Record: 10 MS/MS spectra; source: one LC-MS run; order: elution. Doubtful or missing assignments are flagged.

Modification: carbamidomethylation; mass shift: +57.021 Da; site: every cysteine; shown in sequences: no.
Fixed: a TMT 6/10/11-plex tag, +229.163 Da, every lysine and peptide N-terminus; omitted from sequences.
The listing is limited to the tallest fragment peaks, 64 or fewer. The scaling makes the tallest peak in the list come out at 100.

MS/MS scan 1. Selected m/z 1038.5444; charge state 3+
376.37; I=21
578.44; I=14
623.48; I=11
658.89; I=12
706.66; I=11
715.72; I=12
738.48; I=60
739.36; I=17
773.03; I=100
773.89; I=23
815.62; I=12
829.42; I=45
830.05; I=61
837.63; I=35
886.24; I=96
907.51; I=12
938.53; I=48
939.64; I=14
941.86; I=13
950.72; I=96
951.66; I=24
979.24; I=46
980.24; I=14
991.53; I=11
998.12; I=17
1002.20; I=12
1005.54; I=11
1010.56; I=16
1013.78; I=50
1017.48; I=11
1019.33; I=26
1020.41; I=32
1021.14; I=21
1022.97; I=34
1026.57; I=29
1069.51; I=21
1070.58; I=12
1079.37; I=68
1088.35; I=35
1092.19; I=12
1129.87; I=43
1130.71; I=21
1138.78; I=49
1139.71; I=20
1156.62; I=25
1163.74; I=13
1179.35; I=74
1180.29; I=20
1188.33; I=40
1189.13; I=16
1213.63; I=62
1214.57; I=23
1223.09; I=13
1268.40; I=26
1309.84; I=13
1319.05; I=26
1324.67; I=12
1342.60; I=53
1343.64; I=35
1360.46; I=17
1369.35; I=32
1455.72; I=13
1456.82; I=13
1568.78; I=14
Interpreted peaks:
773.03 → b12^2
886.24 → b14^2
950.72 → b15^2
1179.35 → b20-H2O^2
1213.63 → y9
738.48 → y4
1342.60 → y10
1138.78 → b19^2
938.53 → y6
979.24 → b16^2
829.42 → b13^2
1188.33 → b20^2
1343.64 → y10 isotope
837.63 → y5
1088.35 → b18^2
1022.97 → b17^2
1369.35 → b23^2
1268.40 → b21^2
1319.05 → b22^2
1156.62 → y8
1214.57 → y9 isotope
1069.51 → y7
376.37 → y1
739.36 → y4 isotope
1360.46 → b23-H2O^2
578.44 → y3
939.64 → y6 isotope
1568.78 → y12
1455.72 → y11
1309.84 → b22-H2O^2
1456.82 → y11 isotope
1324.67 → y10-H2O
715.72 → b11^2
1070.58 → y7 isotope
658.89 → b10^2
Likeliest peptide: ALNEHHVNATLDLIEGSMTVCTTK at M+1
Assignment confidence: 98%
Close rivals: n/a
Source protein: KRR1 small subunit processome component homolog (KRR1, Q13601) | Position in protein: 82-105 | Order not fixed by the main ion series: A1-T10

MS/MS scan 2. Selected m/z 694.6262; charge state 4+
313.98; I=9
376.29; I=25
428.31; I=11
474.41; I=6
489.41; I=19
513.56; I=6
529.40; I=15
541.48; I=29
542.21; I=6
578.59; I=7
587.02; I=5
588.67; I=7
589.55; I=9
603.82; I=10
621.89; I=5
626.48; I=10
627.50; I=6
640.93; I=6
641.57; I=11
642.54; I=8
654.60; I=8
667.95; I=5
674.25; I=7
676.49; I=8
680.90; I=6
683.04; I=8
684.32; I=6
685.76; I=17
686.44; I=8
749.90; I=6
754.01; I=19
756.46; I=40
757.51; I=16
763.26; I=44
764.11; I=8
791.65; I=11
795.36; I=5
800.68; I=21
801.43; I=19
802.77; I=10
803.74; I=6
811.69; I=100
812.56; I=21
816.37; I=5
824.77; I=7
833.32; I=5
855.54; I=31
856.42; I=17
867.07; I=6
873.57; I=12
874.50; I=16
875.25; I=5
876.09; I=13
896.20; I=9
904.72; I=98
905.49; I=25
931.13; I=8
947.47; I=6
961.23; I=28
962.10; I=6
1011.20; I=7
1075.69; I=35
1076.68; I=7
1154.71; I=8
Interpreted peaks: none made
Likeliest peptide: unassigned

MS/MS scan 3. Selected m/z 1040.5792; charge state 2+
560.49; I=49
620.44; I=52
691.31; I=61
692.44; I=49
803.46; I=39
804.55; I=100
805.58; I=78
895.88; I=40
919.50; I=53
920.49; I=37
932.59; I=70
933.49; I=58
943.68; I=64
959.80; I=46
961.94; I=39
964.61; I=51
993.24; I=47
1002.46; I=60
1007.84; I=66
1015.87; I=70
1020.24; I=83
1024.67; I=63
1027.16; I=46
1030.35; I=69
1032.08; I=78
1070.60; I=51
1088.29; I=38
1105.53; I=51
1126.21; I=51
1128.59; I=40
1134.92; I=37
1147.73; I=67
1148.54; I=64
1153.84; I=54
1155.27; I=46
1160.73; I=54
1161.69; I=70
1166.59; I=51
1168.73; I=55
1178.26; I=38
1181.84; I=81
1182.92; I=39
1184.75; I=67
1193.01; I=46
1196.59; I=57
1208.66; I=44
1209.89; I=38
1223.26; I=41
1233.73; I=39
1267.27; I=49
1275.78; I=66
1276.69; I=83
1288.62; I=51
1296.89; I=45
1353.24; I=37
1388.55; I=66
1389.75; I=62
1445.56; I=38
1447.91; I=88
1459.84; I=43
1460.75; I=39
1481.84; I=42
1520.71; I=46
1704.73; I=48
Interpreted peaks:
804.55 → y5
1276.69 → b9
1161.69 → b8
1147.73 → y8
1275.78 → y9
919.50 → y6
560.49 → y3
1520.71 → b11
1459.84 → y11
1460.75 → y11 isotope
920.49 → y6 isotope
Likeliest peptide: N[Deamidated]FEALQIDDIMAIK
Assignment confidence: 90%
Close rivals: n/a
Source protein: HMG box transcription factor BBX (BBX, Q8WY36) | Position in protein: 372-385 | Order not fixed by the main ion series: N1-E3, A4-L5, I7-D8, I10-M11, A12-K14

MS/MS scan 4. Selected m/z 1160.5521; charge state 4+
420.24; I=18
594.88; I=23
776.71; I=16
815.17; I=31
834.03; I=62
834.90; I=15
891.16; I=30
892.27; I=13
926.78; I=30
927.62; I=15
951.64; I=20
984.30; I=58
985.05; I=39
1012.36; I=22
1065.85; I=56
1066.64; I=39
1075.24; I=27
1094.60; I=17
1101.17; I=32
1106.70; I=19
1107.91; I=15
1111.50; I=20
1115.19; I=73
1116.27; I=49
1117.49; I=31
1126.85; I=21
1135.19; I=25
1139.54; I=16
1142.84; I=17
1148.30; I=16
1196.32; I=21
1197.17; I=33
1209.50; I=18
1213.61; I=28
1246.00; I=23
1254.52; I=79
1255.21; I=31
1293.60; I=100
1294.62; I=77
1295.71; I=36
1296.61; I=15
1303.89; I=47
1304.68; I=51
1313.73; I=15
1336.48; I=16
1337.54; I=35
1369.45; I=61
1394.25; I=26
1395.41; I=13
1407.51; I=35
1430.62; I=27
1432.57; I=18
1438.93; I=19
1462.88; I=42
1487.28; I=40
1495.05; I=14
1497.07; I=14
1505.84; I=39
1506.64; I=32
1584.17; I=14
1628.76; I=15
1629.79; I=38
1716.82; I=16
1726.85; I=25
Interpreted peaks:
1293.60 → y12
1294.62 → y12 isotope
1115.19 → b15^2 or y20-H2O^2
834.03 → b10^2
1369.45 → b19^2
984.30 → b13^2
1303.89 → b18^2
1505.84 → b21^2
1255.21 → y22^2
926.78 → b12^2
891.16 → b11^2
1430.62 → y13
1394.25 → y24^2
594.88 → b6^2
1012.36 → y9
951.64 → y17^2
1432.57 → y35^3
420.24 → y4
1716.82 → y30-H2O^2
1336.48 → y23^2
1148.30 → b25^3
776.71 → b9^2
1628.76 → y15
Likeliest peptide: NNKPLYSFEDNADYVYDVMWSPTHPALFACVDGMGR at M+1
Assignment confidence: 70%
Close rivals: NNKPLYSFEDN[Deamidated]ADYVYDVMWSPTHPALFACVDGMGR, probability 20%; NN[Deamidated]KPLYSFEDNADYVYDVMWSPTHPALFACVDGMGR, probability 5%
Source protein: Cytoplasmic dynein 1 intermediate chain 2 (DYNC1I2, Q13409) | Position in protein: 513-548

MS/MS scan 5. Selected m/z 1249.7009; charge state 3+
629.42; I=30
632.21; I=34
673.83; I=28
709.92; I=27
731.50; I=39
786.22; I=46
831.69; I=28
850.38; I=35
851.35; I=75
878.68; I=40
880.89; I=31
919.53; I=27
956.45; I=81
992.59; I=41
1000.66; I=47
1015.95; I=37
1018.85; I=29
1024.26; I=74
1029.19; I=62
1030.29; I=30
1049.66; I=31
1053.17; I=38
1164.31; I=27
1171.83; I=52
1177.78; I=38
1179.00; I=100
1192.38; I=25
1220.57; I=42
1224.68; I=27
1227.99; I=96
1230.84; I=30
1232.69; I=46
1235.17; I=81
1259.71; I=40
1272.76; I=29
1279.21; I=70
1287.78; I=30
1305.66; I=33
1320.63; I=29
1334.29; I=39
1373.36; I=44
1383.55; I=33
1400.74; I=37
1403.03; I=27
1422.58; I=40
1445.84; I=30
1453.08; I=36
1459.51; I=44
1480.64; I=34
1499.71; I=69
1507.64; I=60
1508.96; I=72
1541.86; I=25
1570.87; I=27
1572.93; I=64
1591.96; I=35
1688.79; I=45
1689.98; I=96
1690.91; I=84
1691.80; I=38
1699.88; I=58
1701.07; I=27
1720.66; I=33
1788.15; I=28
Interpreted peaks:
1235.17 → b18^2
1029.19 → b14^2
1507.64 → b23^2
1699.88 → b11
1000.66 → y8
1688.79 → y14
1373.36 → b20^2
731.50 → y5
1591.96 → y13
629.42 → b7^2
1570.87 → b10
1701.07 → b11 isotope
Likeliest peptide: KLDVTIEPSEEPLFPADELYGIVGANLK at M+2
Assignment confidence: 85%
Close rivals: n/a
Source protein: Methylcrotonoyl-CoA carboxylase beta chain, mitochondrial (MCCC2, Q9HCC0) | Position in protein: 299-326 | Order not fixed by the main ion series: K1-E7, P8-E10, P12-F14, A16-E18, L19-Y20, G21-V23, G24-K28

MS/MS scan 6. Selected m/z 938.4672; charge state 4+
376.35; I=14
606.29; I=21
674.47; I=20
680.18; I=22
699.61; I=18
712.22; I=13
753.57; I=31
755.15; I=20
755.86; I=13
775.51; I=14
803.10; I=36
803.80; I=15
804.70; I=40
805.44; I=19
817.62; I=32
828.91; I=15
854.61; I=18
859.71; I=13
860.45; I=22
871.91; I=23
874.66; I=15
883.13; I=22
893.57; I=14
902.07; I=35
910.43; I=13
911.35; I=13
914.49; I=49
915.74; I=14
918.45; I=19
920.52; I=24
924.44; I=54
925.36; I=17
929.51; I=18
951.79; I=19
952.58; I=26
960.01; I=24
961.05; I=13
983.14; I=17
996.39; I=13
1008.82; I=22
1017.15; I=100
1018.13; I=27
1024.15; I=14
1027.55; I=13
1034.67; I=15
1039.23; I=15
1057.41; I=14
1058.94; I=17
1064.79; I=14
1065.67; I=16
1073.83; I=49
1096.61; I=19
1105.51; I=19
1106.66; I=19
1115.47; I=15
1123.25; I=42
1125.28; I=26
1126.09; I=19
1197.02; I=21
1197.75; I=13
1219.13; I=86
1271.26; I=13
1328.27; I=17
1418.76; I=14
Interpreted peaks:
1017.15 → y18^2
924.44 → y16^2
1073.83 → y19^2
914.49 → y8 or b7
1123.25 → y20^2
803.10 → b13^2
817.62 → y14^2
753.57 → b12^2 or b5-NH3
960.01 → y17^2
1197.02 → y21^2
699.61 → b4
1058.94 → b18^2
1418.76 → y25^2 or b24^2
1027.55 → y9
Likeliest peptide: DQILAGSPEAFFVLNADVCSDFPLSAMLEAHR at M+1
Assignment confidence: 90%
Close rivals: n/a
Source protein: Mannose-1-phosphate guanylyltransferase regulatory subunit alpha (GMPPA, Q96IJ6) | Position in protein: 100-131 | Order not fixed by the main ion series: D1-L4, A5-F11, D17-V18, C19-P23, L24-R32

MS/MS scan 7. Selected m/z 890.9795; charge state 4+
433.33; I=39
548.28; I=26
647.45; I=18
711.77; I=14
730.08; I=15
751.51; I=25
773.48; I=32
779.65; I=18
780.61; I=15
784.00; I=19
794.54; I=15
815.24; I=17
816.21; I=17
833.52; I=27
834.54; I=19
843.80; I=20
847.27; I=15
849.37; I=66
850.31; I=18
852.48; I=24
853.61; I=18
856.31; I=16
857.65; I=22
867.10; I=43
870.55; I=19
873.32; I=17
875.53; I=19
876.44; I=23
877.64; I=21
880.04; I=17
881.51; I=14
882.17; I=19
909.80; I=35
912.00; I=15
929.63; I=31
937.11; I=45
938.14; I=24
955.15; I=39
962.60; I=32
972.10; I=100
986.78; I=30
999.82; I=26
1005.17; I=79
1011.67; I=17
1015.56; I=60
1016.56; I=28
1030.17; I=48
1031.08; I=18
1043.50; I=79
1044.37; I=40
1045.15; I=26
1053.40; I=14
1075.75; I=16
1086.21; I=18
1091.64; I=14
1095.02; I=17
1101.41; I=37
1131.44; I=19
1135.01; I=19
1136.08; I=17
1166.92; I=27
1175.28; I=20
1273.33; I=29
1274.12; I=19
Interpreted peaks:
972.10 → b24^3
1005.17 → b25^3
1043.50 → b26^3
849.37 → y21^3
1015.56 → b7
867.10 → b21^3
433.33 → y2
955.15 → y15^2
1101.41 → b18^2
909.80 → b22^3
773.48 → b5
962.60 → y7
1273.33 → y21^2
1016.56 → b7 isotope
833.52 → y6
1166.92 → b19^2
548.28 → y3
1175.28 → y19^2
647.45 → y4
1011.67 → y16^2
1075.75 → y17^2
1091.64 → y8
Likeliest peptide: TIESILEPVAQQISHLVIMHEEGEVDGK at M+1
Assignment confidence: 80%
Close rivals: TIESILEPVAQ[Deamidated]QISHLVIMHEEGEVDGK, probability 5%
Source protein: Vinculin (VCL, P18206) | Position in protein: 8-35

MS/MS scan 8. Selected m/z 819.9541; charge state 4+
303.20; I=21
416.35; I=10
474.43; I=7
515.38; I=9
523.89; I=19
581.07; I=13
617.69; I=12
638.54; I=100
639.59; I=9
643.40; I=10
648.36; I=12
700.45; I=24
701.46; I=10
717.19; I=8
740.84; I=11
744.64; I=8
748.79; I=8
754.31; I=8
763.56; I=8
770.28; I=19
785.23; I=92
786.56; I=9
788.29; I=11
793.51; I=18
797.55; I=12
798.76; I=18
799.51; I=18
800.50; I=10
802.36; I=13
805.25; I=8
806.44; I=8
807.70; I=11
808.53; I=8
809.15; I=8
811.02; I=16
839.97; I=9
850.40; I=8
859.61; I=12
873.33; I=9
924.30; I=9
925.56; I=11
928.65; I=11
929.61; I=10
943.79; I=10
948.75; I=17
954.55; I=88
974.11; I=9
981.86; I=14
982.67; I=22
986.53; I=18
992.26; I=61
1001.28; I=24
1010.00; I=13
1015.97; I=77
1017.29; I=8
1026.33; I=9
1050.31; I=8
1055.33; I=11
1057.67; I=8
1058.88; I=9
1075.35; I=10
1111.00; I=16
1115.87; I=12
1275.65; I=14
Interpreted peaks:
638.54 → b10^2
785.23 → b13^2
992.26 → y19-H2O^2
1001.28 → y19^2
700.45 → y7
303.20 → y3
523.89 → b8^2
799.51 → y8
1275.65 → b10
581.07 → b9^2
648.36 → b4
1115.87 → y21^2
925.56 → b16^2
928.65 → y9
1075.35 → b18^2
643.40 → y6
800.50 → y8 isotope
701.46 → y7 isotope
416.35 → y4
1058.88 → y20^2
515.38 → y5
806.44 → y15^2
474.43 → b7^2
Likeliest peptide: HPALPAMVNDPPVPALLWAQEVGQVLAGR at M+1
Assignment confidence: 98%
Close rivals: n/a
Source protein: Isoform 3 of Seipin (BSCL2, Q96G97-4) | Position in protein: 59-87 | Order not fixed by the main ion series: H1-L4, P5-M7, P11-V13, A15-L16, L17-W18, A19-Q20, A27-R29

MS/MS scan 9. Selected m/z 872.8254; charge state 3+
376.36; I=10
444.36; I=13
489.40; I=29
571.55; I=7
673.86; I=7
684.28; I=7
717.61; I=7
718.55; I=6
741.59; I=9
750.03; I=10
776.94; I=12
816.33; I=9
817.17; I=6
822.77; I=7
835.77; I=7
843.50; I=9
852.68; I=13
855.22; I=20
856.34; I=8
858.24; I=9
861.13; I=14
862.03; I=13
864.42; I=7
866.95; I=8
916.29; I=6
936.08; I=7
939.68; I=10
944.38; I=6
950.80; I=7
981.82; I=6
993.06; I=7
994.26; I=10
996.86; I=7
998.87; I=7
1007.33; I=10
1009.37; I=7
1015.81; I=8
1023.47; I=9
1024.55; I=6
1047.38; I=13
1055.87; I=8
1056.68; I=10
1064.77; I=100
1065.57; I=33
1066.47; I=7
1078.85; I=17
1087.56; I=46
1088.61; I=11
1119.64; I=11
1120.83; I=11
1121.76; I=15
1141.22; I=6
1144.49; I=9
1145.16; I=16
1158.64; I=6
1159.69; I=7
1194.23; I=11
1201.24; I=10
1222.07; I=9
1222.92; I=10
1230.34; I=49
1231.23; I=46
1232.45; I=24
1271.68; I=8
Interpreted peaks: none made
Likeliest peptide: unidentified

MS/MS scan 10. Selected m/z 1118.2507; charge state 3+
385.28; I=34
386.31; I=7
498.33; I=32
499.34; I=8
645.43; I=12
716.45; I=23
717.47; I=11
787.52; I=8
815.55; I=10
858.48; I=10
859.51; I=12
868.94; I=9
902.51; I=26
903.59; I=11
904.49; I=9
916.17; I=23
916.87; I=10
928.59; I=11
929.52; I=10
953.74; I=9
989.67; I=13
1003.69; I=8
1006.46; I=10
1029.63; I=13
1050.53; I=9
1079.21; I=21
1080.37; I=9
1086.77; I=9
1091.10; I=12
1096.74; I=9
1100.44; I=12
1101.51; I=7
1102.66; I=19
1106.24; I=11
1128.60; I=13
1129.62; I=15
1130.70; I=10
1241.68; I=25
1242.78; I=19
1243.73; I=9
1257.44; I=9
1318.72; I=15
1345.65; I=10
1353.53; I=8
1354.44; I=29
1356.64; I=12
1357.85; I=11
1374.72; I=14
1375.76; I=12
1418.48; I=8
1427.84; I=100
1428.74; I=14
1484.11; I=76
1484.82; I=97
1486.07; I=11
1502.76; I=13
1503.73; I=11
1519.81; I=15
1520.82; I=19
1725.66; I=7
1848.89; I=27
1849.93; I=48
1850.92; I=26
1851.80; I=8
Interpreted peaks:
1484.11 → b26^2
385.28 → y3
498.33 → y4
1848.89 → b15
902.51 → y8
1241.68 → b10 or y11-H2O
716.45 → y6
916.17 → b15-H2O^2 or y17^2
1519.81 → b12
1374.72 → y12
1502.76 → y14
1128.60 → b9
1029.63 → b8
1356.64 → y12-H2O or b11
645.43 → y5
1375.76 → y12 isotope
928.59 → b7
1503.73 → y14 isotope
717.47 → y6 isotope
903.59 → y8 isotope
815.55 → b6
953.74 → b16^2
868.94 → b14^2
499.34 → y4 isotope
787.52 → a6
1353.53 → b24^2
386.31 → y3 isotope
Likeliest peptide: AGACLLLTVLDYDTLGADDLEGEAFLPLR at M+2
Assignment confidence: 99%
Close rivals: n/a
Source protein: Protein unc-13 homolog D (UNC13D, Q70J99) | Position in protein: 995-1023 | Order not fixed by the main ion series: A1-L6, L10-Y12, D13-T14, D18-E21, G22-E23, P27-R29

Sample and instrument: This one is from Homo sapiens. Cleavage enzyme: trypsin. These are CID spectra acquired on Orbitrap Fusion Lumos. Expect fragment mass errors of up to 0.5 m/z.